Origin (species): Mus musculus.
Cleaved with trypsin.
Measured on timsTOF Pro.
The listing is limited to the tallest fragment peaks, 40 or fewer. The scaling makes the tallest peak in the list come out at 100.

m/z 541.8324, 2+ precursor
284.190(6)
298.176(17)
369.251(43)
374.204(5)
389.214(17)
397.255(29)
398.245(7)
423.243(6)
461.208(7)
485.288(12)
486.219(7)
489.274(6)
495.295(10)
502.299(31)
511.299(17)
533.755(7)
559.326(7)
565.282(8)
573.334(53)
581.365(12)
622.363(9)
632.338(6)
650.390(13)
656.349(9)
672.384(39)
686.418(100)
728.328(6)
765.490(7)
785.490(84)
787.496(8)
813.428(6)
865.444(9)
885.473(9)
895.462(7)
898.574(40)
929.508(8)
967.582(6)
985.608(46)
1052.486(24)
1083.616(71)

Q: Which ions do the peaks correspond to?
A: 389.214 y4; 502.299 y5; 573.334 y6; 686.418 y7; 785.490 y8; 898.574 y9; 985.608 y10; 298.176 b3; 581.365 b6; 765.490 b8; 967.582 y10-H2O; 369.251 internal-IALA

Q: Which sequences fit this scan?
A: PSIVIALAGNK [99%]

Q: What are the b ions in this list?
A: b3, b6 and b8.

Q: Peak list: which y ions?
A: y4, y5, y6, y7, y8, y9 and y10.

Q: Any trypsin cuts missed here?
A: No, none.